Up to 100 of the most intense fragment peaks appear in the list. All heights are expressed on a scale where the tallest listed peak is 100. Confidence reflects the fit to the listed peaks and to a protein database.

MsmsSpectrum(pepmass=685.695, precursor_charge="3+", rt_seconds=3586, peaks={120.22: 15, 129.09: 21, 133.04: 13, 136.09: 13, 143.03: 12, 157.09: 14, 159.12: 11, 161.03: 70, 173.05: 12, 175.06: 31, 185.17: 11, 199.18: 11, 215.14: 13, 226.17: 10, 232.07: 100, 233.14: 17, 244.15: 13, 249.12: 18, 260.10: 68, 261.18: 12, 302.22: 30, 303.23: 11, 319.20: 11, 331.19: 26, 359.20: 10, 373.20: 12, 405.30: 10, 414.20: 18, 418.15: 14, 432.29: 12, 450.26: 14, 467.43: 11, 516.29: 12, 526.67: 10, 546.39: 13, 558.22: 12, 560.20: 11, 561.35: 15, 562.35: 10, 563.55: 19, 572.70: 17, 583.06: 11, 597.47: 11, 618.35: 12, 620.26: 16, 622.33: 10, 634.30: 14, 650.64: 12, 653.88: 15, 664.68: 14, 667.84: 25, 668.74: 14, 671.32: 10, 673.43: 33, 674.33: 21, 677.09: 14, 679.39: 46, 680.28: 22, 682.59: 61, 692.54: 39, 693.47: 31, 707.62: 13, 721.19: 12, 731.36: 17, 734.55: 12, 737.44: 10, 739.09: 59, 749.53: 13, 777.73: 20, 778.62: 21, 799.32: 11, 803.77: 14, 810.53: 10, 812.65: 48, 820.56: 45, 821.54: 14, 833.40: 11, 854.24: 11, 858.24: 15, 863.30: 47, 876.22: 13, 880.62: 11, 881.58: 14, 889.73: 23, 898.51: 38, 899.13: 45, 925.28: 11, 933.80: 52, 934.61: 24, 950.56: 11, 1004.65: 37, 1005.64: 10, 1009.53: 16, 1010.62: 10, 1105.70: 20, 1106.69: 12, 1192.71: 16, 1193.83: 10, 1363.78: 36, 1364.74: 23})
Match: M(cam)AATFIGNSTAIQELFKR
Certainty: tentative, 45%
Not ruled out: (cam)-MAATFIGNSTAIQELFKR (speculative, 25%)
The site of the modification is ambiguous.
Precursor neutral mass: 2054.063 Da
Annotated peaks (first sequence): {"120.22": "immonium F", "161.03": "a1", "175.06": "y1", "232.07": "a2", "260.10": "b2", "331.19": "b3", "414.20": "b4-H2O", "450.26": "y3", "546.39": "y4-NH3", "561.35": "b5-H2O", "563.55": "y4", "618.35": "b12(2+)", "653.88": "y11(2+)", "673.43": "b13-H2O(2+) or y12-H2O(2+)", "682.59": "y12(2+) or b13(2+)", "692.54": "y5", "731.36": "b7-H2O", "739.09": "y13(2+)", "749.53": "b7", "803.77": "b15(2+) or y14-H2O(2+)", "812.65": "y14(2+)", "820.56": "y6", "821.54": "y6 M+1", "863.30": "y15(2+) or b8", "898.51": "y16(2+)", "933.80": "y7", "934.61": "y7 M+1", "950.56": "b9", "1004.65": "y8", "1005.64": "y8 M+1", "1105.70": "y9", "1106.69": "y9 M+1", "1192.71": "y10", "1193.83": "y10 M+1", "1363.78": "y12 or b13"}

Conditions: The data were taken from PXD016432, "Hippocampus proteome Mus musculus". Sample source (organism): Mus musculus. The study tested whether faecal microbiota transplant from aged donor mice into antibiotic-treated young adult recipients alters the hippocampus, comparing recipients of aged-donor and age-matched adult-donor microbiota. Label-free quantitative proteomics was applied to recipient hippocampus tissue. The peptides result from digestion with trypsin. Instrument: Orbitrap Fusion ETD (fragmentation by HCD). Fragment m/z values are accurate only to about 0.5.